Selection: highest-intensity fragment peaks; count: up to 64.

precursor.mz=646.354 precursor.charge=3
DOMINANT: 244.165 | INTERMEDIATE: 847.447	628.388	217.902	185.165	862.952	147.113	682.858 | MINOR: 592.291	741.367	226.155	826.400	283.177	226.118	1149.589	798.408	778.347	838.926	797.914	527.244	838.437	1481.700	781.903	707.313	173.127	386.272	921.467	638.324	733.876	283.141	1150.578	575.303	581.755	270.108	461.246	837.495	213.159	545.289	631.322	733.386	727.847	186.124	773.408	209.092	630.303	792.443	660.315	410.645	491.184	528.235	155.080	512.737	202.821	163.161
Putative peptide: VLAQSRHELDSKTIDPK
ID confidence: confident
Elemental formula: C83H141N25O28
Explained intensity: 48%
Cleavages seen: 8 of 16
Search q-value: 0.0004
Protein: RNA-binding protein Musashi homolog 1 (Msi1, Q61474)
Location: 77-93
Precursor neutral mass: 1936.040 Da
Annotation: 244.17 y2; 847.45 b15^2; 185.17 a2; 862.95 y15^2; 147.11 y1; 682.86 b12^2; 226.16 y2-H2O; 1149.59 b10; 838.93 b15-NH3^2; 838.44 b15-H2O^2; 921.47 b8; 575.30 b10^2; 461.25 b8^2; 213.16 b2; 733.39 b13^2; 792.44 b7

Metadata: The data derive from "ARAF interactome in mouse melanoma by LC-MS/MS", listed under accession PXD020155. Organism: Mus musculus. Sample conditions: strain: NRAS-mutated mouse melanoma cells; material: cultured melanoma cells; medium: HAM F-12 with 10% fetal bovine serum; extract: anti-ARAF immunoprecipitation, on-bead tryptic digest. The protease used was trypsin. Instrument and fragmentation method: Q Exactive HF-X, HCD.